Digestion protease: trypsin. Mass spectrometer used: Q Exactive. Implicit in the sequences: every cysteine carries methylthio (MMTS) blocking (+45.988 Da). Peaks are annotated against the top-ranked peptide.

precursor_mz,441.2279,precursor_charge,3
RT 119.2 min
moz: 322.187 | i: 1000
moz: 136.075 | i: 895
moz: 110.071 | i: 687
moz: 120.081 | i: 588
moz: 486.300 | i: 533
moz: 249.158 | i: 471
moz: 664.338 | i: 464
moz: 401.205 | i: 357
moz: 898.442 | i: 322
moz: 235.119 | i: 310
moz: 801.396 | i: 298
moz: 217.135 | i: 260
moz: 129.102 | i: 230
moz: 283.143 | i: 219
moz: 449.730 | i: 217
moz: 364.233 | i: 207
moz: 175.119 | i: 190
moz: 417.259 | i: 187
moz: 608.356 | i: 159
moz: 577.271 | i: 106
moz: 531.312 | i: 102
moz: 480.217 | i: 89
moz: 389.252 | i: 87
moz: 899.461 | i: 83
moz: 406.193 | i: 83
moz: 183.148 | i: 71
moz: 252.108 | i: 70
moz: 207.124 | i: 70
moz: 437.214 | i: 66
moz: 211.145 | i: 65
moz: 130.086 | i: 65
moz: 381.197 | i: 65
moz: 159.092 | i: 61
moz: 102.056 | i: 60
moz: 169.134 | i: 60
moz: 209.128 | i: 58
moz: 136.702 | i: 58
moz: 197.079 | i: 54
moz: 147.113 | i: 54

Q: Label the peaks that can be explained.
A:
175.119 → y1
322.187 → y2
437.214 → y3
664.338 → y5
801.396 → y6
401.205 → y6(2+)
898.442 → y7
449.730 → y7(2+)
249.158 → a2
207.124 → int(PH-28)
235.119 → int(PH)
252.108 → int(HN)
480.217 → int(HNLD)
577.271 → int(PHNLD)
110.071 → immonium H
120.081 → immonium F
136.075 → immonium Y

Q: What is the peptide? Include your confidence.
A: LYFPHNLDFR
Conf.: secure, 99%
Competing matches: n/a

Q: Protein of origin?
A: DNA-directed RNA polymerase, mitochondrial (RPO41, P13433), residues 818 to 827.

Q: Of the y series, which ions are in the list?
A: y1, y2, y3, y5, y6 and y7.

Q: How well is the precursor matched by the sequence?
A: The m/z calculates to 441.2278, so the error is +0.3 ppm.

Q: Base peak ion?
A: m/z 322.187 represents y2, namely the last 2 residues (FR), charge 1+.